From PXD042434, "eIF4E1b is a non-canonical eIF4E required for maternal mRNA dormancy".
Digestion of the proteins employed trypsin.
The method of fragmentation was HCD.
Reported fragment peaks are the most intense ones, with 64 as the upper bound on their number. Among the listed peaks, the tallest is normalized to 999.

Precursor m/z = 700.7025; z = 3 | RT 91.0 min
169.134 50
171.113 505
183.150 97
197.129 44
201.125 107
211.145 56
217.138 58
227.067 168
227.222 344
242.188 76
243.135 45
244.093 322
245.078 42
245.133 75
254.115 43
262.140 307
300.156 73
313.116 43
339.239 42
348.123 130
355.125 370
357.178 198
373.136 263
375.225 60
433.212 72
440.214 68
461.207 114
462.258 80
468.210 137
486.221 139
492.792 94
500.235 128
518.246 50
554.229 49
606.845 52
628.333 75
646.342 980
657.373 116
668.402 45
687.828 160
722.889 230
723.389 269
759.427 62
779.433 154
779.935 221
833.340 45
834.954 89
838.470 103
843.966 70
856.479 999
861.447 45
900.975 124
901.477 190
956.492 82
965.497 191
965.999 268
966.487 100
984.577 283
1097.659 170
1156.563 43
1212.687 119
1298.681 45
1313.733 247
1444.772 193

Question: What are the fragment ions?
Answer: 856.479 y8+; 646.342 y6+; 171.113 b2+; 355.125 int. EDQ-H2O; 244.093 int. DQ; 262.140 y2+; 984.577 y9+; 723.389 y13++ M+1; 965.999 y17++ M+1; 373.136 int. EDQ; 1313.733 y12+; 722.889 y13++; 779.935 y14++ M+1; 357.178 int. DQL; 1444.772 y13+; 965.497 y17++; 901.477 y16++ M+1; 1097.659 y10+; 227.067 int. ED-H2O; 779.433 y14++; 486.221 int. IEDQ; 348.123 int. MTD; 500.235 int. PSSID; 900.975 y16++; 1212.687 y11+; 657.373 y12++; 461.207 int. LMTD; 201.125 int. SI; 838.470 y8-H2O+; 183.150 int. PI-CO; 492.792 y9++; 834.954 y15-NH3++; 956.492 y17-H2O++; 462.258 y4+; 242.188 int. IK; 628.333 y6-H2O+; 245.133 int. LM; 300.156 b3+; 759.427 y7+; 375.225 y3+; 217.138 int. LM-CO; 211.145 int. PI; 606.845 y11++; 243.135 int. IE; 245.078 int. ED; 339.239 int. IKP

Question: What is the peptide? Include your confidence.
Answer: GIEDQLMTDIKPIPSSIDK
Probability: 99%
Alternative assignments: none found

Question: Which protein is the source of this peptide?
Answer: RNA helicase (ddx61, E7F1G8), residues 440 to 458.